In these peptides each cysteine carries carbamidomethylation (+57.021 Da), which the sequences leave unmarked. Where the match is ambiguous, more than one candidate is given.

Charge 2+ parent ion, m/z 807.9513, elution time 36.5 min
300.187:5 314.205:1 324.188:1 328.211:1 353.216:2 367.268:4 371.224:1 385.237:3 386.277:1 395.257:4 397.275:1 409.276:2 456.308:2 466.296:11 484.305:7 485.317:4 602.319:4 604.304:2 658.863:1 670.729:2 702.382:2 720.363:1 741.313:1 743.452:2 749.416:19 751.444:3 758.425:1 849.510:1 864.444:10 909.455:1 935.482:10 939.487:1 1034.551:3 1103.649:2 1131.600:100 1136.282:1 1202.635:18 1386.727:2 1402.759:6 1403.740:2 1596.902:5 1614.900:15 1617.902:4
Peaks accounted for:
| m/z | ion |
|---|---|
| 749.416 | y7 |
| 864.444 | y8 |
| 935.482 | y9 |
| 1034.551 | y10 |
| 1131.600 | y11 |
| 1202.635 | y12 |
| 1402.759 | y14 |
| 758.425 | y15++ |
| 300.187 | b3 |
| 484.305 | b5 |
| 466.296 | b5-H2O |
| 1614.900 | precursor |
| 314.205 | int(LSI) |
Ranking:
1. VLSIAPVADPSTGLFK | 99%
Theoretical neutral mass: 1613.9029 Da
Error: -9.2 ppm
Explained intensity: 77%
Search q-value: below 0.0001
Taxon: Periconia digitata

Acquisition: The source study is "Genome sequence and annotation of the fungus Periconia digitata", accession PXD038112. Species sampled: Periconia digitata. Protein cleavage by trypsin. The spectra were recorded on timsTOF Pro.